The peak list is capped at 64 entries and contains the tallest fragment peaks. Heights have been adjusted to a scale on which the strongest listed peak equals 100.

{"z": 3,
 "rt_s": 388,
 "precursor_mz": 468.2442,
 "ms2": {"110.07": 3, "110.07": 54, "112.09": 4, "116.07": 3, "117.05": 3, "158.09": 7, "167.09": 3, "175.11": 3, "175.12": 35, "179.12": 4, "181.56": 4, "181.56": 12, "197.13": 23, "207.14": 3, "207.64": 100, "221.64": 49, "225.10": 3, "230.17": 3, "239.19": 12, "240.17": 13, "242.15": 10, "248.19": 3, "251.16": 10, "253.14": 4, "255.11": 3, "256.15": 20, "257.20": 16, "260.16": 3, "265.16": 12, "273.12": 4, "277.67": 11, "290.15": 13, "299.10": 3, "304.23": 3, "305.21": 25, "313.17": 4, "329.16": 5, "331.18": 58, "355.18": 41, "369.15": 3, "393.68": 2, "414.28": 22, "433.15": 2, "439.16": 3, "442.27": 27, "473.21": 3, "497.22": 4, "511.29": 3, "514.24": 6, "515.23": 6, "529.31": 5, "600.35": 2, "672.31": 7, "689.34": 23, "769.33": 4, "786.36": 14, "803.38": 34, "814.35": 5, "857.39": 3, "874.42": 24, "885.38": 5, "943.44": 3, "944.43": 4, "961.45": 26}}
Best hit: unknown
Neutral mass: 1401.711 Da

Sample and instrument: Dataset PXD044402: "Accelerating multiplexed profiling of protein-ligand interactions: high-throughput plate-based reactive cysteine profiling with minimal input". Sample from Homo sapiens. The sample: strain: HEK293T; material: cell lysate; extract: DBIA-labelled cysteine peptides, streptavidin enrichment. Digestion of the proteins employed trypsin. Spectra from Orbitrap Eclipse, fragmentation method HCD.